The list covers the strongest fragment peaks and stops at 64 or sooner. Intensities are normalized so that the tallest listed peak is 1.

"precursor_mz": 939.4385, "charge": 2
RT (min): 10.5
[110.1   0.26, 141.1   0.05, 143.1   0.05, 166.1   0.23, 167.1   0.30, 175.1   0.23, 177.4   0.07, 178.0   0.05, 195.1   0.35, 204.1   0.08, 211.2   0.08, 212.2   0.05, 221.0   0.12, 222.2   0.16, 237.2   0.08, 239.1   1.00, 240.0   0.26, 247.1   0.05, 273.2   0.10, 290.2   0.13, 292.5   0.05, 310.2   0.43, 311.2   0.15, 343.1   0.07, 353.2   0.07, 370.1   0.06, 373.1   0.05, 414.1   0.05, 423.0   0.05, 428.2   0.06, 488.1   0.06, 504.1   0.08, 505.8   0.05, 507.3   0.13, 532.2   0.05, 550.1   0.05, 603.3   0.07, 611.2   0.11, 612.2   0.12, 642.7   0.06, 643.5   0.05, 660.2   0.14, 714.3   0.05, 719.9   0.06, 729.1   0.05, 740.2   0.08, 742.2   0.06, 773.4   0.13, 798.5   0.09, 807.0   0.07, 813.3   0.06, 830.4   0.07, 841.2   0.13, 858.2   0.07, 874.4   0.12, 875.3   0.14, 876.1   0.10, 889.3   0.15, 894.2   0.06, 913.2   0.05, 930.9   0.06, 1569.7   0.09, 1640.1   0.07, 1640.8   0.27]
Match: THAADDMVYTLQLEDR
Certainty: 0.99
Modified residues: none
Molecular formula: C79H124N22O29S
Calculated monoisotopic mass: 1876.8625 Da
Mass error: -0.0 ppm
Backbone bonds with an ion: 11 of 15
Observed mass: 1876.862 Da
Order not shown by the fragments: A4-D6, V8-Y9, L13-E14
Annotation:
[110.1   0.26 immonium H, 141.1   0.05 ?, 143.1   0.05 ?, 166.1   0.23 ?, 167.1   0.30 ?, 175.1   0.23 y1, 177.4   0.07 ?, 178.0   0.05 ?, 195.1   0.35 ?, 204.1   0.08 ?, 211.2   0.08 a2, 212.2   0.05 ?, 221.0   0.12 b2-18, 222.2   0.16 ?, 237.2   0.08 ?, 239.1   1.00 b2, 240.0   0.26 ?, 247.1   0.05 ?, 273.2   0.10 y2-17, 290.2   0.13 y2, 292.5   0.05 ?, 310.2   0.43 b3, 311.2   0.15 ?, 343.1   0.07 ?, 353.2   0.07 a4, 370.1   0.06 ?, 373.1   0.05 ?, 414.1   0.05 ?, 423.0   0.05 ?, 428.2   0.06 ?, 488.1   0.06 ?, 504.1   0.08 ?, 505.8   0.05 ?, 507.3   0.13 ?, 532.2   0.05 y4, 550.1   0.05 ?, 603.3   0.07 ?, 611.2   0.11 b6, 612.2   0.12 ?, 642.7   0.06 ?, 643.5   0.05 ?, 660.2   0.14 y5, 714.3   0.05 a7, 719.9   0.06 ?, 729.1   0.05 ?, 740.2   0.08 ?, 742.2   0.06 b7, 773.4   0.13 y6, 798.5   0.09 ?, 807.0   0.07 ?, 813.3   0.06 a8, 830.4   0.07 ?, 841.2   0.13 ?, 858.2   0.07 ?, 874.4   0.12 y7, 875.3   0.14 ?, 876.1   0.10 ?, 889.3   0.15 y15^2, 894.2   0.06 ?, 913.2   0.05 ?, 930.9   0.06 ?, 1569.7   0.09 ?, 1640.1   0.07 ?, 1640.8   0.27 ?]

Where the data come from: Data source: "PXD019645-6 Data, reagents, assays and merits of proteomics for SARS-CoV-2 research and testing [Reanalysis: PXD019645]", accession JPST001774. The data also support Vero E6 genome annotation and spectral libraries for DIA and PRM assays of viral proteins. The digesting enzyme was trypsin. Analysis was carried out on Orbitrap Fusion Lumos. The fragment scans are low resolution (about ±0.5 m/z).